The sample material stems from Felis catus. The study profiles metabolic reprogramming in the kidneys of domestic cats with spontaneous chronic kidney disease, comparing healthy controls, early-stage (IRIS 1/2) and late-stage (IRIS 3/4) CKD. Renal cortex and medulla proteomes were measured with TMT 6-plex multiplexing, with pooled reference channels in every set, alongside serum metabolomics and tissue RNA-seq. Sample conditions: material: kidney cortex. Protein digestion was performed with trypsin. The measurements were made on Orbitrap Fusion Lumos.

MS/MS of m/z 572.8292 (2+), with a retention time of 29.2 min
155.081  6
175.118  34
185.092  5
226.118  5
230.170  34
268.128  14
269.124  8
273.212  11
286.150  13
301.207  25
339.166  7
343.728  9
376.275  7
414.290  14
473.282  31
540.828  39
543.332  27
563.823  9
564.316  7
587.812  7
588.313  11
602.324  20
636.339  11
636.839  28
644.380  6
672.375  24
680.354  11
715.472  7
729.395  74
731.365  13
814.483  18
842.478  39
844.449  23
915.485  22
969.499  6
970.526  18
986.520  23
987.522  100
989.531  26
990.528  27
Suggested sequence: (+229.16)-AIEEGIQR
Confidence in the match: 0.99
Error: -1.1 ppm
Cleavages seen: 7 of 7
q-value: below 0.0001
Organism: Felis catus
Order not fixed by the main ion series: none
Fragment annotation: 175.118 y1, 230.170 cleaved tag, 273.212 a1, 286.150 y2-NH3, 301.207 b1, 414.290 b2, 473.282 y4, 543.332 b3, 563.823 precursor-H2O²⁺, 564.316 precursor-NH3²⁺, 602.324 y5, 644.380 a4, 672.375 b4, 729.395 b5, 731.365 y6, 814.483 a6, 842.478 b6, 844.449 y7